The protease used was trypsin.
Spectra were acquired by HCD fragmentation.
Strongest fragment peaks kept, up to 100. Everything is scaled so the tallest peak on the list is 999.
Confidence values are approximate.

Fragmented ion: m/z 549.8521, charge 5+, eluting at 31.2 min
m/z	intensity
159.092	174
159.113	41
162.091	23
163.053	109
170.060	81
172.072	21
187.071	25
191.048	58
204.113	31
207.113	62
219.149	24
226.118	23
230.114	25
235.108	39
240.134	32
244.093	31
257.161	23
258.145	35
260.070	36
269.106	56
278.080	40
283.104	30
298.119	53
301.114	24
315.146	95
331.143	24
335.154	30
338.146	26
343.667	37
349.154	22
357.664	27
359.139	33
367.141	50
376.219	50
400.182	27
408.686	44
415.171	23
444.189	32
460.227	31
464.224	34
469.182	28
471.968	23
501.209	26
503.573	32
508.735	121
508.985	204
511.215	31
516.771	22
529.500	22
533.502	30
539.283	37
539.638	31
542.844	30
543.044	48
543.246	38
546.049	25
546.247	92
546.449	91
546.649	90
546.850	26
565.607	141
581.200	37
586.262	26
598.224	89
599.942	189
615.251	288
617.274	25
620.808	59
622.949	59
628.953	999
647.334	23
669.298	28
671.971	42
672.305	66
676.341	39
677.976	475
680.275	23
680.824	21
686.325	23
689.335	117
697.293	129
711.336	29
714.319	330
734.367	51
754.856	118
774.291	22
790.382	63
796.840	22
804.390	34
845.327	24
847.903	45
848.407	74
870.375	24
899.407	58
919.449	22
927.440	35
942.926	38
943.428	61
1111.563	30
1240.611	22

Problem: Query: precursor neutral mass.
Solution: The expression (m/z − 1.00728) × 5 evaluates to 2744.224 Da.

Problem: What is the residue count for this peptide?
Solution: The peptide is 23 residues long.

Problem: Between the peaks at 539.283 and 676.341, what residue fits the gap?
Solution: A gap of 137.058 fits histidine (H), residue mass 137.059.

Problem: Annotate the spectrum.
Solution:
376.219 → y3 +TQK
539.283 → y4 +Y
676.341 → y5 +H
226.118 → y5 3+
790.382 → y6 +N
927.440 → y7 +H
464.224 → y7 2+
1111.563 → y9 +AL
1240.611 → y10 +E
620.808 → y10 2+
689.335 → y11 2+ +H
754.856 → y12 2+ +M
503.573 → y12 3+
804.390 → y13 2+ +V
847.903 → y14 2+ +S
565.607 → y14 3+
899.407 → y15 2+ +C
599.942 → y15 3+
942.926 → y16 2+ +S
628.953 → y16 3+
677.976 → y17 3+ +F
315.146 → b2 +WQ
444.189 → b3 +E
501.209 → b4 +G
615.251 → b5 +N
714.319 → b6 +V
257.161 → y2-H2O
258.145 → y2-NH3
680.824 → y11-NH3 2+
298.119 → b2-NH3
598.224 → b5-NH3
697.293 → b6-NH3
686.325 → a6
546.247 → precursor-H2O 5+
546.449 → precursor-NH3 5+
163.053 → int SC-CO
172.072 → int GN
187.071 → int EG
191.048 → int SC
207.113 → int FS-CO
230.114 → int TQ
235.108 → int FS
260.070 → int SCS-H2O
269.106 → int MH
278.080 → int SCS
283.104 → int EGN-H2O
301.114 → int EGN
338.146 → int HEA
400.182 → int EGNV
415.171 → int NHY
469.182 → int MHEA
159.092 → immonium W
546.649 → precursor-NH3 5+ isotope
546.850 → precursor-NH3 5+ 2nd isotope
848.407 → y14 2+ isotope
943.428 → y16 2+ isotope

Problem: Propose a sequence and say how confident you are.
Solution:
1. WQEGNVFSCSVMHEALHNHYTQK (prob. 99%)

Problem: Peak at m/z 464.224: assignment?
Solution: The peak at m/z 464.224 is assigned to y7 2+, which represents the last 7 residues (HNHYTQK), charge 2+.

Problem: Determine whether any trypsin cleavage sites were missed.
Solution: No.

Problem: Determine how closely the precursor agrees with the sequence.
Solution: Calc. m/z 549.8518, error +0.6 ppm.